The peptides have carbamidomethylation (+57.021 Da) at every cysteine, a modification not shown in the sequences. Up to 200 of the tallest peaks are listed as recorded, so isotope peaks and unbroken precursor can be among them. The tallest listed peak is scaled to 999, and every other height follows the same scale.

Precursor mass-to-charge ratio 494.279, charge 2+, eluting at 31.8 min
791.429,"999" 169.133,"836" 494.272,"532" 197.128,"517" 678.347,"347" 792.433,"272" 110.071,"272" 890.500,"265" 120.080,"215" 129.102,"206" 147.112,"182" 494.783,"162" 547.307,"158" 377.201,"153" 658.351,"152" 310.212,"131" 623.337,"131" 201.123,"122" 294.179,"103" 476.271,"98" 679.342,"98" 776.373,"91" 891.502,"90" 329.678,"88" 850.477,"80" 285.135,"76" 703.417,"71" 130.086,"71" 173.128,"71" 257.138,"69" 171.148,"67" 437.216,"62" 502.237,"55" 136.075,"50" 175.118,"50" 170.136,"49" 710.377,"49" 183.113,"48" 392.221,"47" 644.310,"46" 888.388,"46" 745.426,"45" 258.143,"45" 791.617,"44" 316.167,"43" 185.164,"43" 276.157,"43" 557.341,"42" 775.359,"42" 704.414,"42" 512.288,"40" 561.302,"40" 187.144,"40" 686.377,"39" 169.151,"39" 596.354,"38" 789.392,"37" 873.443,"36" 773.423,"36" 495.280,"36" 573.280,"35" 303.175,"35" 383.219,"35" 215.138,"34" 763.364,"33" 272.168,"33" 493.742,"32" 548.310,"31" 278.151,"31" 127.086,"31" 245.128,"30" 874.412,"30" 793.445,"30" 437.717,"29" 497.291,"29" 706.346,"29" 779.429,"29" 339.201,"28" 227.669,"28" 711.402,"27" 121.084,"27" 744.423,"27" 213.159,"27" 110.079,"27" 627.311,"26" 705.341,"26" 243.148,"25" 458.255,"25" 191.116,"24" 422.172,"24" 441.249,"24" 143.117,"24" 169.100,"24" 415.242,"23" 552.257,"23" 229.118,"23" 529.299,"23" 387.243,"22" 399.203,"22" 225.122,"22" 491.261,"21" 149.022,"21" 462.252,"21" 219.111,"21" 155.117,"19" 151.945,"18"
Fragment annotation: 147.112 is y1 +K, 276.157 is y2 +E, 377.201 is y3 +T, 476.271 is y4 +V, 547.307 is y5 +A, 678.347 is y6 +M, 791.429 is y7 +L, 890.500 is y8 +V, 197.128 is b2 +PV, 310.212 is b3 +L, 441.249 is b4 +M, 512.288 is b5 +A, 129.102 is y1-H2O, 130.086 is y1-NH3, 258.143 is y2-H2O, 458.255 is y4-H2O, 529.299 is y5-H2O, 773.423 is y7-H2O, 169.133 is a2, 173.128 is int(VT-CO), 183.113 is int(VT-H2O), 185.164 is int(VL-CO), 201.123 is int(VT), 213.159 is int(VL), 316.167 is int(LMA), 170.136 is a2 13C, 548.310 is y5 13C, 792.433 is y7 13C, 891.502 is y8 13C
Possible identities:
1. PVLMAVTEK	0.99
Modifications: none
Calculated monoisotopic mass: 986.5471 Da
Bond coverage: 8 of 8
Organism: Homo sapiens
Stretches of unproven order: none

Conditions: Sample: Homo sapiens. Conditions of this sample: material: colon biopsy tissue; clinical group: severe ulcerative colitis; treatment: none (no infliximab history). Protein digestion was performed with trypsin. Acquisition: HCD on Orbitrap Exploris 480.